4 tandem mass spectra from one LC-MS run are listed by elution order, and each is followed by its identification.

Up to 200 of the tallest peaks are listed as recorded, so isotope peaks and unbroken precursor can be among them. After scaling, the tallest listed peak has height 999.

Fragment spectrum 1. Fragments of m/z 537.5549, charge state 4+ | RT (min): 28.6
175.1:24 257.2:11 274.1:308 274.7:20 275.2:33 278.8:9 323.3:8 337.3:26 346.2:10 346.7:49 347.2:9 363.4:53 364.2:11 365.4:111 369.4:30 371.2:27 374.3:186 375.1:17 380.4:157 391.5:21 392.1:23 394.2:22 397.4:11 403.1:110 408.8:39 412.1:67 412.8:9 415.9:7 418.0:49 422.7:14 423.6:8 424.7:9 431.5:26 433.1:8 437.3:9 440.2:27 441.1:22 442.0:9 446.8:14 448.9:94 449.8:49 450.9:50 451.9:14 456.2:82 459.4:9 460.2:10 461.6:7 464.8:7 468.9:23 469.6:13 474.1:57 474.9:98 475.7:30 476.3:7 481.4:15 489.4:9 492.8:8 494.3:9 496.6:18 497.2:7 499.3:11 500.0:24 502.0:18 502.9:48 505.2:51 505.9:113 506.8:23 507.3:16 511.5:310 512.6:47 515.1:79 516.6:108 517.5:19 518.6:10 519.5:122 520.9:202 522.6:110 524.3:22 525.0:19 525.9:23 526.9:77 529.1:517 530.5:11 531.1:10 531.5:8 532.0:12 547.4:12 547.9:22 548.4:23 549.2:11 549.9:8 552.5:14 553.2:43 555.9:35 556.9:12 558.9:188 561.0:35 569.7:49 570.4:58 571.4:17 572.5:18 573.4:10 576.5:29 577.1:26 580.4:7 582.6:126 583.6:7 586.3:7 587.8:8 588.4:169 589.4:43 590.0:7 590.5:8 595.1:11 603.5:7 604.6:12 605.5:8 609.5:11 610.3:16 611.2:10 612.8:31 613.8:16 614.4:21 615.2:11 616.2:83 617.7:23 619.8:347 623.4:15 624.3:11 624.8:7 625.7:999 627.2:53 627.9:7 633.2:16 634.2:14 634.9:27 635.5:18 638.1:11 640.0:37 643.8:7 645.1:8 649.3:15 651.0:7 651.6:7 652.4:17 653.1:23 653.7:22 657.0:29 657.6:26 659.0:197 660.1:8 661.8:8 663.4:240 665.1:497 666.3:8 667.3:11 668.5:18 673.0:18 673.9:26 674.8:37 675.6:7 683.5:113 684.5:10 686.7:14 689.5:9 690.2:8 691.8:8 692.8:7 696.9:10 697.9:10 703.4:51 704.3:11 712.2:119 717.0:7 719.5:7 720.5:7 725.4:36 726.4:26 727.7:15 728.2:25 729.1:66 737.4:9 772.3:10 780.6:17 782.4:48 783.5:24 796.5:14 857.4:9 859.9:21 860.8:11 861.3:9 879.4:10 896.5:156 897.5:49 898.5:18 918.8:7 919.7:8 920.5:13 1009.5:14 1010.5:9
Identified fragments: 175.1 (y1), 274.1 (y2), 403.1 (y3), 474.1 (y4), 588.4 (y5), 725.4 (y6), 782.4 (y7), 896.5 (y8), 448.9 (y8 2+), 519.5 (b3 2+), 683.5 (b6 2+), 712.2 (b7 2+), 520.9 (b8 3+), 558.9 (b9 3+), 582.6 (b10 3+), 625.7 (b11 3+), 456.2 (y4-H2O or b6 3+), 589.4 (y5 M+1), 783.5 (y7 M+1), 897.5 (y8 M+1)
Putative peptide: [TMTpro]-K[TMTpro]YHTINGHNAEVR (0.99)
Elemental formula: C82[13C]14H153N25[15N]4O26; Theoretical neutral mass: 2146.1893 Da; Precursor error: +0.6 ppm; Backbone bonds with an ion: 9 of 12; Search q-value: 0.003; Taxon: Mus musculus

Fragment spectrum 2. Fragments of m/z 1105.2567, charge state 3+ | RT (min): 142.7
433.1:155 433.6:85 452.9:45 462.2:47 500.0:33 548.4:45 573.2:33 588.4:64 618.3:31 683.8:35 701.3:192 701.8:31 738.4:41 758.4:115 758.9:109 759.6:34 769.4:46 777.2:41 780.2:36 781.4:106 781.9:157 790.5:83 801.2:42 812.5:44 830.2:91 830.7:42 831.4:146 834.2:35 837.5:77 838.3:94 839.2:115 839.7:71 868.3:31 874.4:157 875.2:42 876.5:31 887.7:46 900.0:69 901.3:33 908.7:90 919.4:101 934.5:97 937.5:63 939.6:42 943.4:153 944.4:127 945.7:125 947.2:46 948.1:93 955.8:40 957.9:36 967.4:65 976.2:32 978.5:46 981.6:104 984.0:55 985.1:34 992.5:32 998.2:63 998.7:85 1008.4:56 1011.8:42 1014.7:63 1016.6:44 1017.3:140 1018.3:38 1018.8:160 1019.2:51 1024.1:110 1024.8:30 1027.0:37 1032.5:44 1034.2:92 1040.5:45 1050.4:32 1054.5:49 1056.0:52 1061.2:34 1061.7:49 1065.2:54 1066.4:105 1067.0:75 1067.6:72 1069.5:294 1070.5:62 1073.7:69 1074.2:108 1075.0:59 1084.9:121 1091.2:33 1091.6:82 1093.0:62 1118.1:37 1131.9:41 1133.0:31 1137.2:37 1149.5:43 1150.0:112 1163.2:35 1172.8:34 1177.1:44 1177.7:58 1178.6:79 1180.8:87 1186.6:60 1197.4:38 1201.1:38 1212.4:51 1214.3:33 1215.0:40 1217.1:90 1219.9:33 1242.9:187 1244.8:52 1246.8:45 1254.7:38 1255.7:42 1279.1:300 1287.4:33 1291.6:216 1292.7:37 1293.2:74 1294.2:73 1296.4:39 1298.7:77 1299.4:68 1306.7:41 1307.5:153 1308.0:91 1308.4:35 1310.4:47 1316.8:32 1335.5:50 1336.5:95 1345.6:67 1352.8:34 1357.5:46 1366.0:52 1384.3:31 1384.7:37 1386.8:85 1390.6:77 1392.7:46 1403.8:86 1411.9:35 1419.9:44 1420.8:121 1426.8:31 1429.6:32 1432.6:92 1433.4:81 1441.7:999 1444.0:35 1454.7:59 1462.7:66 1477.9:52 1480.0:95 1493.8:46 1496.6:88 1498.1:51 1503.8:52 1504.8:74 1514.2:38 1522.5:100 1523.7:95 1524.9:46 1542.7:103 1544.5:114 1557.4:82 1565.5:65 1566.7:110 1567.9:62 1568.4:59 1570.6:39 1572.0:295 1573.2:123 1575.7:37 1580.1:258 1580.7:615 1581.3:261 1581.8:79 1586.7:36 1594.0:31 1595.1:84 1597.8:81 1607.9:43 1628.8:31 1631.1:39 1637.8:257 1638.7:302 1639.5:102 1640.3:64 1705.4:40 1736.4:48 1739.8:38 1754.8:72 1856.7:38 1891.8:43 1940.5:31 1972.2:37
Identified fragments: 701.3 (y7), 943.4 (y9), 1291.6 (y12), 1566.7 (y14), 1637.8 (y15), 1093.0 (y17 2+), 1150.0 (y18 2+), 1279.1 (y20 2+), 1336.5 (y21 2+), 1441.7 (y23 2+), 433.1 (b1), 758.4 (b4), 781.9 (b8 2+), 839.2 (b9 2+), 874.4 (b10 2+), 948.1 (b11 2+), 1069.5 (b13 2+), 1242.9 (b16 2+), 1307.5 (b17 2+), 1420.8 (b20 2+), 1292.7 (y12 M+1), 1567.9 (y14 M+1), 1638.7 (y15 M+1)
Putative peptide: [TMTpro]-QPLDEELK[TMTpro]DAFQNAYLELGGLGER (0.99)
Elemental formula: C135[13C]14H235N33[15N]4O47; Theoretical neutral mass: 3312.7487 Da; Precursor error: -0.1 ppm; Backbone bonds with an ion: 15 of 23; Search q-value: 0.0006; Taxon: Mus musculus

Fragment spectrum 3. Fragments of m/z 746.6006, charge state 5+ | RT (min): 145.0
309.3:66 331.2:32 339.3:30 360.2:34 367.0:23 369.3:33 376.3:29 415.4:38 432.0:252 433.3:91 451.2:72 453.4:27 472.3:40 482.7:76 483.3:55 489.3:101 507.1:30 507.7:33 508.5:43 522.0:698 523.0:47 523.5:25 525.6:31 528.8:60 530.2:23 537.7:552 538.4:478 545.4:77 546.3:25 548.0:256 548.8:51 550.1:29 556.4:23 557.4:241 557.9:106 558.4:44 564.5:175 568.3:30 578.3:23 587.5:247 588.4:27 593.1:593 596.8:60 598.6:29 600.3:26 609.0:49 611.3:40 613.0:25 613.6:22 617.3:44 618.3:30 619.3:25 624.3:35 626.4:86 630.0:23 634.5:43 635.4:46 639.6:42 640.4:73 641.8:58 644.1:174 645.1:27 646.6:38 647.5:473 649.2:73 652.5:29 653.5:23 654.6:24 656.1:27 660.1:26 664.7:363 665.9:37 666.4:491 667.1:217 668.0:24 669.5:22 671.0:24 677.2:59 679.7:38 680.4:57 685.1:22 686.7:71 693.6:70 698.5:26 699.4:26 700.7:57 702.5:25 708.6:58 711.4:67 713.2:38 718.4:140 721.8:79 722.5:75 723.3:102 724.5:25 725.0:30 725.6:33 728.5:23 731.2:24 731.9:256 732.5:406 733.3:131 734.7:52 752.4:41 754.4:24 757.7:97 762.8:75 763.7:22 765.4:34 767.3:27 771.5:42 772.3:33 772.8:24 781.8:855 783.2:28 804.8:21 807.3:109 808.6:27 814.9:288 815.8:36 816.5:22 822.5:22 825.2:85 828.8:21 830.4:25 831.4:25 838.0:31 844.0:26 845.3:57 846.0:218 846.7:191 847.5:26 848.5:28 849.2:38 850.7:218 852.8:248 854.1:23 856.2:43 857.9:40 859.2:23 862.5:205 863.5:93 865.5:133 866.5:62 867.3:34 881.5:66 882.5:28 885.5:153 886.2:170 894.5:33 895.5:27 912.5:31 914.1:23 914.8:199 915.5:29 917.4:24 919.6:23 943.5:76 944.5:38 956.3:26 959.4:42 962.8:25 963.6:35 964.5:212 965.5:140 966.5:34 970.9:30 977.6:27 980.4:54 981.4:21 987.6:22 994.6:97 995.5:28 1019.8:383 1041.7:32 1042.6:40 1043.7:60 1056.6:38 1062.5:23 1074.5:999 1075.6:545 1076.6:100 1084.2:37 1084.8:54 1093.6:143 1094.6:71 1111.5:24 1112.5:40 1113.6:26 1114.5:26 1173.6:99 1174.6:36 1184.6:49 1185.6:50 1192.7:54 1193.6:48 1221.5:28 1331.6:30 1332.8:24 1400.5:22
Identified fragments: 331.2 (y3), 765.4 (y7), 862.5 (y8), 977.6 (y9), 1074.5 (y10), 537.7 (y10 2+), 1173.6 (y11), 587.5 (y11 2+), 644.1 (y12 2+), 757.7 (y15 2+), 850.7 (y17 2+), 914.8 (y18 2+), 1019.8 (y20 2+), 376.3 (b1), 489.3 (b2), 617.3 (b3), 732.5 (b4), 943.5 (b6), 1042.6 (b7), 522.0 (b7 2+), 1184.6 (b9), 593.1 (b9 2+), 666.4 (b10 2+), 432.0 (y8 2+ or y4), 863.5 (y8 M+1), 944.5 (b6 M+1), 1075.6 (y10 M+1), 1174.6 (y11 M+1)
Putative peptide: [TMTpro]-ALQDPNVAAFMVEPIQGEAGVIVPDPGYLTGVR via the M+1 peak (0.99)
Elemental formula: C162[13C]7H268N40[15N]2O50S; Theoretical neutral mass: 3726.9616 Da; Backbone bonds with an ion: 19 of 32; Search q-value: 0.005; Taxon: Mus musculus

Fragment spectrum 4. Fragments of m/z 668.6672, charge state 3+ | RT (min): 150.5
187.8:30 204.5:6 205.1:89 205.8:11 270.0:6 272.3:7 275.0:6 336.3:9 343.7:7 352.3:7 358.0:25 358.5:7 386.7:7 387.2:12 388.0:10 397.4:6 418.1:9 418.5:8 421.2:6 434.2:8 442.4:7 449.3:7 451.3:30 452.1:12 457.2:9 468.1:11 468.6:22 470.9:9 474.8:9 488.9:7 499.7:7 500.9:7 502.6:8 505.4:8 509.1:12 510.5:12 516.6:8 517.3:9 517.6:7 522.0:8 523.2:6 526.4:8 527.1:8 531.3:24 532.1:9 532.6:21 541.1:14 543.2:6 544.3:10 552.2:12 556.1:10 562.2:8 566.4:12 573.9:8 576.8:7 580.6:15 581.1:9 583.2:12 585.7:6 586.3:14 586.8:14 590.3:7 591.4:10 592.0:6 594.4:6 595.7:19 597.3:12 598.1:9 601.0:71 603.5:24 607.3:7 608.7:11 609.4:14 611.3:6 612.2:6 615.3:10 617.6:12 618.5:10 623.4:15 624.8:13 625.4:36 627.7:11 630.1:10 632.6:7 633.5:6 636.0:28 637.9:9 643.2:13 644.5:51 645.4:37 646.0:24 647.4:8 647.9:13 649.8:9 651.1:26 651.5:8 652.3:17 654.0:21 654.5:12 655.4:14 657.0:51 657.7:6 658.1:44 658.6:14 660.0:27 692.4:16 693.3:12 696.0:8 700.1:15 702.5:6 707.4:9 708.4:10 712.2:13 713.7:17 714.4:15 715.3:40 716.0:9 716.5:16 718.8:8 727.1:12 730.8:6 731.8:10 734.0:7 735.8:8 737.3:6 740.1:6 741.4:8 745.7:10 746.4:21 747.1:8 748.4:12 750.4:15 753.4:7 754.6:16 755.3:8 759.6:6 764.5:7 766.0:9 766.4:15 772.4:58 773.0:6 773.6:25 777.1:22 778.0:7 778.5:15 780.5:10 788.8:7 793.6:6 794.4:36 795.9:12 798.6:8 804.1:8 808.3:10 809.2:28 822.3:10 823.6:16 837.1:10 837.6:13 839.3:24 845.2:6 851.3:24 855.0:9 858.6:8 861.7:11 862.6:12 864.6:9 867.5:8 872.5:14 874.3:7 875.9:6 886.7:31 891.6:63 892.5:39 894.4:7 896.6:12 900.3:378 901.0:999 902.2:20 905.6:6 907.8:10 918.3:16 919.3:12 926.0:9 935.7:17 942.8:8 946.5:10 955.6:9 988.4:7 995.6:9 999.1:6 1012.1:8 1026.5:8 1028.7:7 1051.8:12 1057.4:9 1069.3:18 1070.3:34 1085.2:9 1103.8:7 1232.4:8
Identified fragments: 205.1 (y1), 839.3 (y6), 531.3 (b2), 644.5 (b3), 715.3 (b4), 772.4 (b5), 657.0 (b9 2+), 900.3 (b13 2+)
Putative peptide: [TMTpro]-LLLAGYDDFNC[Carbamidomethyl]NVW (0.90)
Elemental formula: C86[13C]7H135N19[15N]2O26S; Theoretical neutral mass: 2002.9783 Da; Precursor error: +0.7 ppm; Backbone bonds with an ion: 7 of 13; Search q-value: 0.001; Taxon: Mus musculus

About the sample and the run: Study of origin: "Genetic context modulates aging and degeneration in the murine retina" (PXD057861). Source organism: Mus musculus. Half retinas extracted in methanol:acetonitrile:water, protein pellets resolubilized, reduced, alkylated, trypsin digested, C18 cleaned, TMTpro 16-plex labelled with pooled carrier; nanoLC 180 min on Orbitrap Eclipse with FAIMS, SPS MS3 real-time search, positive mode. Peptides were produced with trypsin as the protease. Fragment spectra were generated by CID and measured on Orbitrap Eclipse. Fragment m/z values are accurate only to about 0.5.